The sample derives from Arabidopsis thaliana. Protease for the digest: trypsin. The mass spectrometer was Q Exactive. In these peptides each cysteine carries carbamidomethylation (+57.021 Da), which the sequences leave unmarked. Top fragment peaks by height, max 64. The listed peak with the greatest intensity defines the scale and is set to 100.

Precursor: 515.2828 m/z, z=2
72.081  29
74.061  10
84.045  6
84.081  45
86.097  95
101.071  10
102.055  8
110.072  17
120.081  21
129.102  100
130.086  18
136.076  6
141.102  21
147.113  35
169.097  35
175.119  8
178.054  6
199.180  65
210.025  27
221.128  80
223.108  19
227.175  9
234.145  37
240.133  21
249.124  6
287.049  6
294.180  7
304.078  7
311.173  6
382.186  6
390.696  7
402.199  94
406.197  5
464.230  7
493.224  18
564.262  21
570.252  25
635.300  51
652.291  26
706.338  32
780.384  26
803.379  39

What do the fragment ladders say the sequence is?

Precursor: m/z 515.2828; charge: 2+; neutral mass: 1028.551 Da.

Reading the y ions from the C-terminus, with water plus a proton (19.018) as the start:
y1 147.113: +128.095 = K
y2 234.145: +87.032 = S
y4 406.197: +172.052 = tentatively D + G, order unknown
y5 493.224: +87.027 = S
y6 564.262: +71.038 = A
y7 635.300: +71.038 = A
y8 706.338: +71.038 = A
y9 803.379: +97.041 = P
Between the last y ion and the whole peptide (MH+): 226.18 = perhaps L/I + L/I

What the steps support is [226.18 Da]PAAAS[172.052 Da]SK; they leave the rest open.

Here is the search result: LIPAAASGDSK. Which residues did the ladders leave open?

LI weighs 226.168, for the gap of 226.18.
GD weighs 172.048, for the gap of 172.052.
Total: 1028.550 Da calculated, 1028.551 Da from the precursor.

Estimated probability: 99%
Interpreted peaks:
147.113,y1
234.145,y2
406.197,y4
493.224,y5
564.262,y6
635.300,y7
706.338,y8
803.379,y9
402.199,y9²⁺
227.175,b2
129.102,y1-H2O
130.086,y1-NH3
199.180,a2
141.102,PA-CO internal
169.097,PA internal
240.133,PAA internal
311.173,PAAA internal
84.081,immonium K-NH3
86.097,immonium L/I